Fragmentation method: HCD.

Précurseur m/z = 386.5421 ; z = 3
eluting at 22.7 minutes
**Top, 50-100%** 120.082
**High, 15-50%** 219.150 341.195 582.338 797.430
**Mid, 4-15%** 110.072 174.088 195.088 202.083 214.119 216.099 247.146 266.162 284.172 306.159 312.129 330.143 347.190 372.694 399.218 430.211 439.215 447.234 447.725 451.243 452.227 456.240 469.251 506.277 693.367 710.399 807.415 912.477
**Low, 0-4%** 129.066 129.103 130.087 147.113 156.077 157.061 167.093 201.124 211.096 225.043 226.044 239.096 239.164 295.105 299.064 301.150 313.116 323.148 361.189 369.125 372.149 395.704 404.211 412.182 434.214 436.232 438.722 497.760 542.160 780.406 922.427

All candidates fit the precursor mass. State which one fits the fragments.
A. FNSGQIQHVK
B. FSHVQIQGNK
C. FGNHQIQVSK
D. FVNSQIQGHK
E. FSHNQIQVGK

The answer is D.

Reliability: very high, 99%
Ions assigned:
immonium H	110.07
immonium F	120.08
y1-H2O	129.10
y1-NH3	130.09
y1	147.11
internal-GH-CO	167.09
internal-NS-CO	174.09
internal-GH	195.09
internal-NS	202.08
internal-VN	214.12
internal-SQ	216.10
a2	219.15
b2	247.15
y2-H2O	266.16
y2	284.17
internal-VNS	301.15
internal-NSQ-H2O	312.13
internal-QGH	323.15
internal-NSQ	330.14
y3	341.20
y6-NH3^2+	347.19
b3	361.19
y7^2+	399.22
b4-H2O	430.21
internal-IQGH	436.23
y8-H2O^2+	447.23
y8-NH3^2+	447.73
y4-H2O	451.24
y4-NH3	452.23
y8^2+	456.24
y4	469.25
y5	582.34
y6-NH3	693.37
y6	710.40
y7-NH3	780.41
y7	797.43